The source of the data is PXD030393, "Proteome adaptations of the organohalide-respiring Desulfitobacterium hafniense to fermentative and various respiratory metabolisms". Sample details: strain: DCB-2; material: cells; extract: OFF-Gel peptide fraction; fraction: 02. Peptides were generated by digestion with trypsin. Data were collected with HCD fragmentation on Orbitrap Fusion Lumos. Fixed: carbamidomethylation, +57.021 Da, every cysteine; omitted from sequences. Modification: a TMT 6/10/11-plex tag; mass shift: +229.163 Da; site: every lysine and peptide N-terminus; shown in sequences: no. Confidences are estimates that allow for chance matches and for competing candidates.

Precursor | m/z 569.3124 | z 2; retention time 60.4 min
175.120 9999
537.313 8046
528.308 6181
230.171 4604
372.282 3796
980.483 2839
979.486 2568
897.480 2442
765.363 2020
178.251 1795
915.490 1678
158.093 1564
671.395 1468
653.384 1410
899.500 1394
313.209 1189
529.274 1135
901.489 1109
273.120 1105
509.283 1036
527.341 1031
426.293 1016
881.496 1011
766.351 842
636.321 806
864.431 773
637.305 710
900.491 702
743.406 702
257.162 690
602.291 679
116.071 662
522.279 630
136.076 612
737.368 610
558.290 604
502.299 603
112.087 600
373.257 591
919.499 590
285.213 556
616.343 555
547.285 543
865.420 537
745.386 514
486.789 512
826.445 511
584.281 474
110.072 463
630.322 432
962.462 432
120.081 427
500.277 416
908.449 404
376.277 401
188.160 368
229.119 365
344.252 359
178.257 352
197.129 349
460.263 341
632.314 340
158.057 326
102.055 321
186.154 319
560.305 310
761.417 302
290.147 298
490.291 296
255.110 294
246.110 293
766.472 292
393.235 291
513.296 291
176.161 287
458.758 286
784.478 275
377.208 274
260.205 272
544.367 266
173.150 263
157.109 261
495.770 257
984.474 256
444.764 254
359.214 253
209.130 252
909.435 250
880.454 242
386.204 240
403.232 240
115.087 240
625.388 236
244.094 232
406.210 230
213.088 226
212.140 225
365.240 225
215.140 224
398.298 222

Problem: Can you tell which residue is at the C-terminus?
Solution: R, arginine.

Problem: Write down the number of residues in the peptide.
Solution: Residues: 7.

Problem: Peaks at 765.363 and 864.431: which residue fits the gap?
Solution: That is a gap of 99.068, so it matches valine (V) (residue mass 99.068).

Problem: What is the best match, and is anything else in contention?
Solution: YENEVVR (99%)

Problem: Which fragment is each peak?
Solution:
y(1) 175.120
y(3) 373.257
y(4) 502.299
y(5) 616.343
y(6) 745.386
b(1) 393.235
b(2) 522.279
b(3) 636.321
b(4) 765.363
b(5) 864.431
y(1)-H2O 157.109
y(1)-NH3 158.093
y(2)-NH3 257.162
a(1) 365.240
a(4) 737.368
parent-H2O²⁺ 560.305
imm. E 102.055
imm. R-NH3 112.087
imm. Y 136.076
cleaved tag 230.171

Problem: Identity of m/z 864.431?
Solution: The identity of the m/z 864.431 peak is b(5): the first 5 residues (YENEV), charge 1+.